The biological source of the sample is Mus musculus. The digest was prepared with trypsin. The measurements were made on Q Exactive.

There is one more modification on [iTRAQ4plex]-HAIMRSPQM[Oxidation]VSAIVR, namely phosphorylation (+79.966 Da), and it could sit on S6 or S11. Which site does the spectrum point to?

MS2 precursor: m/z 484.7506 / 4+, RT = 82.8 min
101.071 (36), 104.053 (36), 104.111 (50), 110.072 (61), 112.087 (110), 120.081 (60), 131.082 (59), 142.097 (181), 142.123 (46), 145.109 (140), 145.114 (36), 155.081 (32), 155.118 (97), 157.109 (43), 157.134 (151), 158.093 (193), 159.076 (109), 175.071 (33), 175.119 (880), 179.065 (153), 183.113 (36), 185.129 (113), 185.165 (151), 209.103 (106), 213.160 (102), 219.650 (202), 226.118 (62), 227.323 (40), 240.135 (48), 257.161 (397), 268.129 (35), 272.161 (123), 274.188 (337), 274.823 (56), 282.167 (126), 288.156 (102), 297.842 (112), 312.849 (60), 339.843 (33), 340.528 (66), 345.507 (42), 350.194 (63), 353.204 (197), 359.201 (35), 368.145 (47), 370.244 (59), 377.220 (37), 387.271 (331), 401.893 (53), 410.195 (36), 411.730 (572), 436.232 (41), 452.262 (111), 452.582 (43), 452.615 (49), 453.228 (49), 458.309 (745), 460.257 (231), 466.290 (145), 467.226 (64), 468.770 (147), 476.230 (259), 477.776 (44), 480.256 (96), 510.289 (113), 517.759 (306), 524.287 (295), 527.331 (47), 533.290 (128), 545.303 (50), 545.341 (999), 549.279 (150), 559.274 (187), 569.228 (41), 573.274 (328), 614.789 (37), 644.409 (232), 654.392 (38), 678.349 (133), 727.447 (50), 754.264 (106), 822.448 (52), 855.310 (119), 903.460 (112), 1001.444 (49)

A modification at S6 accounts for y5 at 545.341, b8^2 at 573.274 and y6 at 644.409, whereas one at S11 does not. Site: S6. Peptide: [iTRAQ4plex]-HAIMRS[Phospho]PQM[Oxidation]VSAIVR.

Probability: 0.99
Peaks accounted for:
| m/z | ion |
|---|---|
| 175.119 | y1 |
| 274.188 | y2 |
| 387.271 | y3 |
| 458.309 | y4 |
| 545.341 | y5 |
| 644.409 | y6 |
| 460.257 | y8^2 |
| 282.167 | b1 |
| 353.204 | b2 |
| 466.290 | b3 |
| 377.220 | b5^2 |
| 573.274 | b8^2 |
| 157.109 | y1-H2O |
| 158.093 | y1-NH3 |
| 257.161 | y2-NH3 |
| 370.244 | y3-NH3 |
| 527.331 | y5-H2O |
| 727.447 | y7-CH4SO |
| 822.448 | b6-H3PO4 |
| 411.730 | b6-H3PO4^2 |
| 524.287 | b8-H3PO4^2 |
| 131.082 | int(SA-CO) |
| 157.134 | int(AI-CO) |
| 159.076 | int(SA) |
| 185.129 | int(AI) |
| 185.165 | int(IV-CO) |
| 213.160 | int(IV) |
| 226.118 | int(PQ) |
| 272.161 | int(SAI) |
| 101.071 | imm Q |
| 104.053 | imm M |
| 110.072 | imm H |
| 112.087 | imm R-NH3 |
| 145.109 | tag ion |